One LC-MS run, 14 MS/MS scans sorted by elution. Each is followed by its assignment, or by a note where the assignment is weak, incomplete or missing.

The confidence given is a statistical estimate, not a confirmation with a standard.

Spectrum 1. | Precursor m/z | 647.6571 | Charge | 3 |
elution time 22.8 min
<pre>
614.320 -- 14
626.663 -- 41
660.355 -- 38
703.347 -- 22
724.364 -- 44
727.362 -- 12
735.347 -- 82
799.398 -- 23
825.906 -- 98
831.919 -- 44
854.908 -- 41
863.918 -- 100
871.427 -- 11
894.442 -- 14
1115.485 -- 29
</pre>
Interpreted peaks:
724.36	y6
871.43	y7 +F
1115.49	y9 +DE
735.35	y12(2+) +PKE
799.40	y13(2+) +K
863.92	y14(2+) +E
660.36	y6-64
703.35	y12-64(2+)
831.92	y14-64(2+)
854.91	y14-18(2+)
Call: TLEKPKEDEFTM[Oxidation]ELSK
Assignment confidence: 90%
Mods: oxidation on M12 | Theoretical neutral mass: 1939.9449 Da | Precursor error: +2.4 ppm | Order not shown by the fragments: T1-L2, P5-E7, D8-E9, T11-K16

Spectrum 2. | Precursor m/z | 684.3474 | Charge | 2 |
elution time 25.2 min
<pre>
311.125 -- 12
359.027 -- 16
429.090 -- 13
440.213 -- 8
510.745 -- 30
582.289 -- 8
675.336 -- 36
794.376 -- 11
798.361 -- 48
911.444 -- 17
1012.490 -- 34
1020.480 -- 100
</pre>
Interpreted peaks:
582.29	y5
798.36	y7 +SE
911.44	y8 +I
1012.49	y9 +T
440.21	b4-17
675.34	precursor-18(2+)
Call: QNLTISENSFSK
Assignment confidence: 90%
Mods: none | Theoretical neutral mass: 1366.6729 Da | Precursor error: +5.4 ppm | Order not shown by the fragments: Q1-L3, S6-E7, N8-K12

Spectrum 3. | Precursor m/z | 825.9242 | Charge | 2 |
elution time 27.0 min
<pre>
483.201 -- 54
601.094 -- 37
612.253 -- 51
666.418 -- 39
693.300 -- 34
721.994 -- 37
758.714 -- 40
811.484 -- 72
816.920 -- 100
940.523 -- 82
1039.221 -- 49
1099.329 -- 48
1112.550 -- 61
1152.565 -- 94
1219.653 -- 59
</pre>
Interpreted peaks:
811.48	y8
940.52	y9 +E
483.20	b4
612.25	b5 +E
1152.57	b10
693.30	b6-18
816.92	precursor-18(2+)
Call: [Gln->pyro-Glu]-QLEEEVEVRGPPASK
Assignment confidence: 90%
Mods: cyclisation to pyroglutamate on the N-terminus | Theoretical neutral mass: 1649.8261 Da | Precursor error: +4.7 ppm | Order not shown by the fragments: Q1-E4, V8-G10, P11-K15

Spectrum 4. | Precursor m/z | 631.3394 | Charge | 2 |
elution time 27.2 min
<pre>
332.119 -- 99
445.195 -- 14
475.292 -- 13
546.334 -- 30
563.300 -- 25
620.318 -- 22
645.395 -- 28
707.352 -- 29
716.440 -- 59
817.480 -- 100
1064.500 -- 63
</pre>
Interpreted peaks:
475.29	y4
546.33	y5 +A
645.40	y6 +V
716.44	y7 +A
817.48	y8 +T
445.20	b4
Call: TDDLTAVAQISK
Assignment confidence: 90%
Mods: none | Theoretical neutral mass: 1260.6561 Da | Precursor error: +6.4 ppm | Order not shown by the fragments: T1-L4, Q9-K12

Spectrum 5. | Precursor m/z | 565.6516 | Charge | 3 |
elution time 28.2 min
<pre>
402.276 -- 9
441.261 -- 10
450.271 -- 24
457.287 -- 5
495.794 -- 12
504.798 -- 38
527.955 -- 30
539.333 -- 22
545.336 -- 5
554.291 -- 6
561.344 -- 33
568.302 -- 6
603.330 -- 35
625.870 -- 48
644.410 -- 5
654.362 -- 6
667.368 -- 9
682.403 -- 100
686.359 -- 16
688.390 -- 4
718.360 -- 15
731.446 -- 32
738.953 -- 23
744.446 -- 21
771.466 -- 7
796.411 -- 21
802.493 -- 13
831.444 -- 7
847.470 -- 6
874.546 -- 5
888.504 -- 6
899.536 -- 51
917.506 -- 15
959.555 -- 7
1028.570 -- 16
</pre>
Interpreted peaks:
402.28	y3 +VKR
644.41	y5 +EI
731.45	y6 +S
802.49	y7 +A
899.54	y8 +P
450.27	y8(2+)
1028.57	y9 +E
686.36	y12(2+) +DEV
527.96	y14(3+) +PL
568.30	b5
667.37	b6 +V
796.41	b7 +E
441.26	y8-18(2+)
Call: IPLDEVEPASEIVKR
Assignment confidence: 99%
Mods: none | Theoretical neutral mass: 1693.9251 Da | Precursor error: +4.7 ppm | Order not shown by the fragments: P2-L3, D4-E5, E11-I12, V13-R15

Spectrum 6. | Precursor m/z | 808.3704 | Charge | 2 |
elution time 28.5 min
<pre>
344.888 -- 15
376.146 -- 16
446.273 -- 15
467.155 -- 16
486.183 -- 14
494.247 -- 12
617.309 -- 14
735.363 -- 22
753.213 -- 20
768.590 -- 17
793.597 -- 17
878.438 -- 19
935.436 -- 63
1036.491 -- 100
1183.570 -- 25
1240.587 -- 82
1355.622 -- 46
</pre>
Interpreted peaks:
446.27	y4
878.44	y8
935.44	y9 +G
1036.49	y10 +T
1183.57	y11 +F
1240.59	y12 +G
1355.62	y13 +D
Call: M[Oxidation]LDGFTGSETDALSR
Assignment confidence: 99%
Mods: oxidation on M1 | Theoretical neutral mass: 1614.7196 Da | Precursor error: +4.1 ppm | Order not shown by the fragments: M1-L2, S8-D11, A12-R15

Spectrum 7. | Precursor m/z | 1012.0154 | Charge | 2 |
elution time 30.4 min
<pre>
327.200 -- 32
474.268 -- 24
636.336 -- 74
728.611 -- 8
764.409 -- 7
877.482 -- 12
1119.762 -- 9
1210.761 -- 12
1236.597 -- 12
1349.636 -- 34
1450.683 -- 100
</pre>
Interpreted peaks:
636.34	y6
764.41	y7 +Q
877.48	y8 +L
1349.64	y12
1450.68	y13 +T
327.20	b3 +VVQ
474.27	b4 +F
Call: VVQFVTNNEDLQPYAASK
Assignment confidence: 90%
Mods: none | Theoretical neutral mass: 2022.0058 Da | Precursor error: +5.2 ppm | Order not shown by the fragments: V1-Q3, N7-D10, P13-K18

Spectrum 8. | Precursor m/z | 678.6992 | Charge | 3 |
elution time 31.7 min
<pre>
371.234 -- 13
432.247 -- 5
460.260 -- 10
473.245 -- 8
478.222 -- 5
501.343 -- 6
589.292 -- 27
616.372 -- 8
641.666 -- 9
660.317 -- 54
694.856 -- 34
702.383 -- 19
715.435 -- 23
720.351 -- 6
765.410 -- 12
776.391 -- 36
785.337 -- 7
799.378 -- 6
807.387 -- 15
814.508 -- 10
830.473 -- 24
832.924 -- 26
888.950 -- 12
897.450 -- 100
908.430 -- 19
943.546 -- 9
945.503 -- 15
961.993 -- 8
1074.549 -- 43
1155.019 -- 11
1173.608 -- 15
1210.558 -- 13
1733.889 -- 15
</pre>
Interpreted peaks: no assignments
Call: not identified

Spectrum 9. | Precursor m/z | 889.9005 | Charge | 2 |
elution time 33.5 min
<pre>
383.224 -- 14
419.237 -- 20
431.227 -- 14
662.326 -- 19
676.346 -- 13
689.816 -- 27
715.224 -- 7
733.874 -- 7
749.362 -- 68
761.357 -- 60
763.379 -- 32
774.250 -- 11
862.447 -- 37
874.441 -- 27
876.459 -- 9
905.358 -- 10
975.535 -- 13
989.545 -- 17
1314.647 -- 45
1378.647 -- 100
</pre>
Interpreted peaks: no assignments
Call: no reliable match

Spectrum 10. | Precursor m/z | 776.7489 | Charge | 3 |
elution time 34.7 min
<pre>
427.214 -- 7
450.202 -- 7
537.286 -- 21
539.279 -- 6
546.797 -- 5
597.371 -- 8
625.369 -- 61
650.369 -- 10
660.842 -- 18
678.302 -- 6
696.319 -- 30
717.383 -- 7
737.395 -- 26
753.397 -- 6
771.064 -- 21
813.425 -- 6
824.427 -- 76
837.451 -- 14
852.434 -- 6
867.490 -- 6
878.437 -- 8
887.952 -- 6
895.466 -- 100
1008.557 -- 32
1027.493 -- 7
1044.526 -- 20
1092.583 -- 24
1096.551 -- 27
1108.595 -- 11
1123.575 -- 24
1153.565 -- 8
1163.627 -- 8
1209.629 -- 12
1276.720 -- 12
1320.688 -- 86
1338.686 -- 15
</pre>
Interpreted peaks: no assignments
Call: no reliable match

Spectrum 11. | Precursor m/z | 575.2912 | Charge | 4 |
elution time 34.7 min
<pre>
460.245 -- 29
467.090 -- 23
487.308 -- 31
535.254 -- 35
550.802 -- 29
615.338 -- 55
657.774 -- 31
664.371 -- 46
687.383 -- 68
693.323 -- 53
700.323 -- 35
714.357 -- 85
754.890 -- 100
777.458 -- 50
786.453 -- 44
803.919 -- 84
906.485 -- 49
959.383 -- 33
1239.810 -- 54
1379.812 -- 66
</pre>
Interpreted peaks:
664.37	y6
777.46	y7 +L
906.49	y8 +E
754.89	y13(2+)
693.32	b7
Call: SAFGKDSPPDDFKELAFEVAK
Assignment confidence: 90%
Mods: none | Theoretical neutral mass: 2297.1216 Da | Precursor error: +6.1 ppm | Order not shown by the fragments: S1-S7, P9-K13, A16-K21

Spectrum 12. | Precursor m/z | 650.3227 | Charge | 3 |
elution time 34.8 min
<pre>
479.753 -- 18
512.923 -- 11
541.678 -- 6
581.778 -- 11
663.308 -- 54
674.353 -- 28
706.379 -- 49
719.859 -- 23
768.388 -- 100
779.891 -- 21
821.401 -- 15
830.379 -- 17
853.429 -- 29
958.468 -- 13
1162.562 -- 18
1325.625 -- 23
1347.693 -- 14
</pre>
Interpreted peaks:
706.38	y6
821.40	y7 +D
958.47	y8 +H
1162.56	y10 +GF
581.78	y10(2+)
1325.63	y11 +Y
663.31	y11(2+)
719.86	y12(2+) +L
768.39	y13(2+) +P
Call: EGNLPLYGFHDPESFVK
Assignment confidence: 90%
Mods: none | Theoretical neutral mass: 1947.9367 Da | Precursor error: +4.9 ppm | Order not shown by the fragments: E1-L4, G8-F9, P12-K17

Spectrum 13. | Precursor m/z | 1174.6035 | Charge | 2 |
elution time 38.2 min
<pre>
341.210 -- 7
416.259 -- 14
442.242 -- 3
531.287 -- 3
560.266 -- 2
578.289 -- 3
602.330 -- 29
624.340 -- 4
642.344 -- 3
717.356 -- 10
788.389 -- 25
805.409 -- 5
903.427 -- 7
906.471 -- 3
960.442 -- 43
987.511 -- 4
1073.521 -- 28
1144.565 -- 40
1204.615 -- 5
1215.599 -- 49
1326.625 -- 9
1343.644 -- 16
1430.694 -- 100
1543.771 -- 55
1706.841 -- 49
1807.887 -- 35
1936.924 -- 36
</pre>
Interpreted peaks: no assignments
Call: not identified
A peptide near this m/z would explain some peaks: VQLAETYLSQAALGDANADAIGR, 2+, precursor 1174.10. Ions: y4 416.26, y5 531.29, y6 602.33, b6 642.34, b7 805.41, b11 1204.62

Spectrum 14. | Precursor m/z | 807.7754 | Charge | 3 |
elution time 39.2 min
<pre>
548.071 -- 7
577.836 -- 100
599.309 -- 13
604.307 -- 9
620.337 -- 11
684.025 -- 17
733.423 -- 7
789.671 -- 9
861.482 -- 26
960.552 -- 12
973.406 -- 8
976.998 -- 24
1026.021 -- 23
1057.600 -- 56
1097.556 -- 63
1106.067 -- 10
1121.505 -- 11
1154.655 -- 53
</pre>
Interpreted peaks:
620.34	y6
733.42	y7 +L
861.48	y9 +GA
960.55	y10 +V
1057.60	y11 +P
1154.66	y12 +P
577.84	y12(2+)
599.31	internal-PTATLD
Call: QVSLPTATLDGPSPPVGALSSALSR
Assignment confidence: 90%
Mods: none | Theoretical neutral mass: 2420.2911 Da | Precursor error: +5.5 ppm | Order not shown by the fragments: Q1-S13, G17-A18, S20-R25

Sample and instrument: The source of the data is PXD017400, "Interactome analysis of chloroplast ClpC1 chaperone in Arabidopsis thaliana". The analysed material came from Arabidopsis thaliana. Conditions of this sample: material: rosette leaf, StrepTactin affinity eluate. Digestion enzyme: trypsin. What were the spectra measured on? Q Exactive.